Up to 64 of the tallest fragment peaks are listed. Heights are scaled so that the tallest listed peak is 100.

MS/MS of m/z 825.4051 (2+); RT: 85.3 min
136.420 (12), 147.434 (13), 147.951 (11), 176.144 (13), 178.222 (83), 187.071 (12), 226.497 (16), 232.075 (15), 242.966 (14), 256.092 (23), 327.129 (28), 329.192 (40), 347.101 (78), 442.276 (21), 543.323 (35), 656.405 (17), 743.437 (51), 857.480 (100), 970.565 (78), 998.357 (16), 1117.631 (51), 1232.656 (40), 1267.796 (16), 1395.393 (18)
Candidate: ADC(+57.02)ADFLNSLTLGPR (secure, 99%)
Mods: carbamidomethylation on C3
Explained intensity: 67%
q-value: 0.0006
Source protein: UvrABC system protein A (uvrA, A0QYW4)
Protein positions: 448-462
Protein's organism: Mycolicibacterium smegmatis
Specificity: one end was not made by the enzyme
Order not fixed by the main ion series: A1-D2, G13-R15
Ion assignments: 187.071 is b2+, 232.075 is C(+57.02)A internal, 329.192 is y3+, 347.101 is b3+, 442.276 is y4+, 543.323 is y5+, 656.405 is y6+, 743.437 is y7+, 857.480 is y8+, 970.565 is y9+, 1117.631 is y10+, 1232.656 is y11+

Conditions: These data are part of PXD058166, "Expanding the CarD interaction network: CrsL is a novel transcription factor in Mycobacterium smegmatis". Biological source: Mycolicibacterium smegmatis. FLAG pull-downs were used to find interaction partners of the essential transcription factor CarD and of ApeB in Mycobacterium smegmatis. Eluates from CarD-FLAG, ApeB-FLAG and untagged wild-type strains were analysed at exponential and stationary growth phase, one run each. Experimental condition: material: cells; genotype: CarD-FLAG; treatment: anhydrotetracycline induction; dose: 1 ng/mL anhydrotetracycline; time: exponential phase (6 h); medium: Middlebrook 7H9 with 0.2% glycerol and 0.05% Tween 80; extract: anti-FLAG immunoprecipitation eluate. Protease: trypsin. Mass spectrometer Orbitrap Fusion Lumos, fragmentation HCD.